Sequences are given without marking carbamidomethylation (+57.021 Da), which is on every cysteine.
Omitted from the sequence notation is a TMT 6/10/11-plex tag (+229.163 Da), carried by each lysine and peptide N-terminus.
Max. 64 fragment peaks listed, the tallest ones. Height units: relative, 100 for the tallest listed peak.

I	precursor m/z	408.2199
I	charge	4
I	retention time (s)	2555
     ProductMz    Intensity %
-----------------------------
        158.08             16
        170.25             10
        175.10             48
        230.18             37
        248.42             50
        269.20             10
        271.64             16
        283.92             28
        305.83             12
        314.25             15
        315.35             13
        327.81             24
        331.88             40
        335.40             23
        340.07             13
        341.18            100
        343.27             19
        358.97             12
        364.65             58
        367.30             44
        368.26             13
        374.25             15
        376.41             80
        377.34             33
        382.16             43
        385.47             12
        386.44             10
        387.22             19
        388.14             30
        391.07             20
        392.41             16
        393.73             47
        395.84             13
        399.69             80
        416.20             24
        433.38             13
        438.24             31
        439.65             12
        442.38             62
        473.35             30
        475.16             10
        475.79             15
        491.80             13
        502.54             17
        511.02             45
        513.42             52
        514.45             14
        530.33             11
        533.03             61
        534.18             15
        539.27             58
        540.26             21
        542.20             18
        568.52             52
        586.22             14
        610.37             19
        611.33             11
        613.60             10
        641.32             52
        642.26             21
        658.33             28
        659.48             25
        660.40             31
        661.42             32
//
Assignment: HQADAMHAYK (99%)
Molecular formula: C66[13C]8H114N18[15N]2O19S | Calculated monoisotopic mass: 1628.8499 Da | Matched intensity: 34% | Bond coverage: 7 of 9 | Protein: Vacuolar-processing enzyme (PAPYR_4863, A0ABQ8UKG9) | Species: Paratrimastix pyriformis | Residues whose order the peaks leave open: D4-M6
Fragment assignments: 341.18 b4(2+) or b7(3+), 376.41 y1, 442.38 b6(2+), 533.03 y7(2+), 539.27 y2, 568.52 y8(2+), 248.42 b2(2+), 511.02 b7(2+), 367.30 b1, 283.92 b3(2+), 540.26 y2 13C, 610.37 y3, 368.26 b1 13C

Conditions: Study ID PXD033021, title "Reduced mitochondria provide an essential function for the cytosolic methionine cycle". The material is from Paratrimastix pyriformis. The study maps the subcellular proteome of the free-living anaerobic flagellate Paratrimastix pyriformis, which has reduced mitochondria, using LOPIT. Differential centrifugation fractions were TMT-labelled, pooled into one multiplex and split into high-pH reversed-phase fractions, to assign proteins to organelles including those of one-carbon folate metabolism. Recorded for this sample: material: cells; tmt channels: differential centrifugation subcellular fractions (LOPIT). Proteolytic enzyme: trypsin. These are CID spectra acquired on Orbitrap Fusion. Expect fragment mass errors of up to 0.5 m/z.